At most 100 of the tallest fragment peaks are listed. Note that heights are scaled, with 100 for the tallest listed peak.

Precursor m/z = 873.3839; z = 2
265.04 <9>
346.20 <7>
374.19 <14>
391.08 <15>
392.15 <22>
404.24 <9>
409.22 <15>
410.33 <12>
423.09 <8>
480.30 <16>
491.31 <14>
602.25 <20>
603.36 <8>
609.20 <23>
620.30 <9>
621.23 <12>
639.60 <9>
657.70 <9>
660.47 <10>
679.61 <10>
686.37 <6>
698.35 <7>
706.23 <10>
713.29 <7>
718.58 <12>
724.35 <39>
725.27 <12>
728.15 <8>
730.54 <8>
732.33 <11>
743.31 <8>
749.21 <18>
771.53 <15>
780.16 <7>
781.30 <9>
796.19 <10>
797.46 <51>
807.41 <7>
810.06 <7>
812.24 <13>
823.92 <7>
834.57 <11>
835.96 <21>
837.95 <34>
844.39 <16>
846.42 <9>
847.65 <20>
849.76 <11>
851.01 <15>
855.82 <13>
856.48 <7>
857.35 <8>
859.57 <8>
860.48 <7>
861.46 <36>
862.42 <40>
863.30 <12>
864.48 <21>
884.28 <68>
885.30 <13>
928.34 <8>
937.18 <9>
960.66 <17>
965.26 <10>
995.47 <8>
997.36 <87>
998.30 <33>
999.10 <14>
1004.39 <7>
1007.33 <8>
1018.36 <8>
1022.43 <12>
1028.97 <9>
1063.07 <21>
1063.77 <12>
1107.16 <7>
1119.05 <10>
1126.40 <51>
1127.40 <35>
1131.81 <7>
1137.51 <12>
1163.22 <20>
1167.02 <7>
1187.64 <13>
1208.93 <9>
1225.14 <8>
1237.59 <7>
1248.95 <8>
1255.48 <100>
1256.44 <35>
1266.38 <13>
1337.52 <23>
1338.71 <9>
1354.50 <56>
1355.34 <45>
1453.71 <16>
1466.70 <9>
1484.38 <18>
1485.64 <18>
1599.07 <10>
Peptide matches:
1) EYVVEELC(cam)DEAFDK (confident)
Modified residues: carbamidomethylation on C8
Elemental formula: C76H112N16O29S
Calculated monoisotopic mass: 1744.7502 Da
Precursor mass error: +1.8 ppm
Explained intensity: 56%
Bond coverage: 10 of 13
From protein: Aspartate-semialdehyde dehydrogenase (asd, A0ABT5UM82)
Residues: 52-65
Species: Eubacterium limosum
Observed mass: 1744.753 Da
Assigned peaks: y10 (1255.48), y8 (997.36), y7 (884.28), y11 (1354.50), y9 (1126.40), y11 M+1 (1355.34), b7 (862.42), y6 (724.35), y10 M+1 (1256.44), y9 M+1 (1127.40), y8 M+1 (998.30), b11 (1337.52), y5 (609.20), b3 (392.15), parent-H2O²⁺ (864.48), b5-H2O (602.25), b6 (749.21), y12 (1453.71), b7-H2O (844.39), y4 (480.30), y3-H2O (391.08), y3 (409.22), b4 (491.31), b3-H2O (374.19), y7 M+1 (885.30), b10 (1266.38), b9 (1137.51), y6 M+1 (725.27), b7 M+1 (863.30), b8 (1022.43), y6-H2O (706.23), a2 (265.04), b11 M+1 (1338.71), b5 (620.30), b5-H2O M+1 (603.36), b8-H2O (1004.39)

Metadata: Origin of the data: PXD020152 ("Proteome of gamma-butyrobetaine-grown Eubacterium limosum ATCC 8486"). Sample from Eubacterium limosum. Sample conditions: strain: ATCC 8486; genome: CP019962.1; material: cells; treatment: gamma-butyrobetaine as growth substrate; dose: 50 mM; medium: defined anaerobic low salt medium. Digestion: trypsin. The instrument in this experiment was Orbitrap Fusion. Fragment masses are of low resolution, good to about 0.5 m/z.